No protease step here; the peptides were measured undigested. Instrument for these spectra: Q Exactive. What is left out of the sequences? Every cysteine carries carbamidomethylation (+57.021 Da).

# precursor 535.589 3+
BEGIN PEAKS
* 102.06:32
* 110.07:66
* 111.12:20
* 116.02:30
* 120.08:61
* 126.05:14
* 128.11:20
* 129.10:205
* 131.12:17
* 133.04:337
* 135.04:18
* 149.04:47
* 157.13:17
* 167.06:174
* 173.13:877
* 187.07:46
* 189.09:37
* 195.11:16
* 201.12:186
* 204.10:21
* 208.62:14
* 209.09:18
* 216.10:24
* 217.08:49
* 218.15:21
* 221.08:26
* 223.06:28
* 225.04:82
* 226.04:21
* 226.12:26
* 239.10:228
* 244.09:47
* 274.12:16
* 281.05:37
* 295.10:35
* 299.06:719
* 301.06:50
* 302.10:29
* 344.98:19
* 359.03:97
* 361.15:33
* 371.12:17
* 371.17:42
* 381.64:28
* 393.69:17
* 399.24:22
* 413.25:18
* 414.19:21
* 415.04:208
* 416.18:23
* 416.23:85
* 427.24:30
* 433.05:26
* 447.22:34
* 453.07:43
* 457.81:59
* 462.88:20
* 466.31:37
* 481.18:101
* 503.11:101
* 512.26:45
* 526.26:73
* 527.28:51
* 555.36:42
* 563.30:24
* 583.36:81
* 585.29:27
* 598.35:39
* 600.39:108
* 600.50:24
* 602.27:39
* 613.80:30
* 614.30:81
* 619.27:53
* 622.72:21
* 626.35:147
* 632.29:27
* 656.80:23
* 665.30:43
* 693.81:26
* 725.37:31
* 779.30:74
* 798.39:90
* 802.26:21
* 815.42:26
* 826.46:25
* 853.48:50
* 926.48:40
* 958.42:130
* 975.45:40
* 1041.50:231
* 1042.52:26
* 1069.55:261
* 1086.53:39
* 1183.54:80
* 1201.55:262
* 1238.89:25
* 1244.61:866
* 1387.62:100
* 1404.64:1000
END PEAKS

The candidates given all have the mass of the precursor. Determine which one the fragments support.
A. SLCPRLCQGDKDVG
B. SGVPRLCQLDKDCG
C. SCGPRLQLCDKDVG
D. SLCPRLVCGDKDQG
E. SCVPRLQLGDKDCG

D, peptide SLCPRLVCGDKDQG.

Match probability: 99%
Matched peaks:
mz,ion
133.04,Imm-C(cam)
173.13,a2
187.07,y2-NH3
201.12,b2
204.10,y2
302.10,y3-NH3
361.15,b3
381.64,y7-NH3(2+)
414.19,CPR internal
416.18,GDKD internal
447.22,y4
527.28,LCPR internal
613.80,y11-H2O(2+)
619.27,y6
626.35,PRLVC internal
779.30,y7
826.46,b7
1244.61,y11
1387.62,y12-NH3
1404.64,y12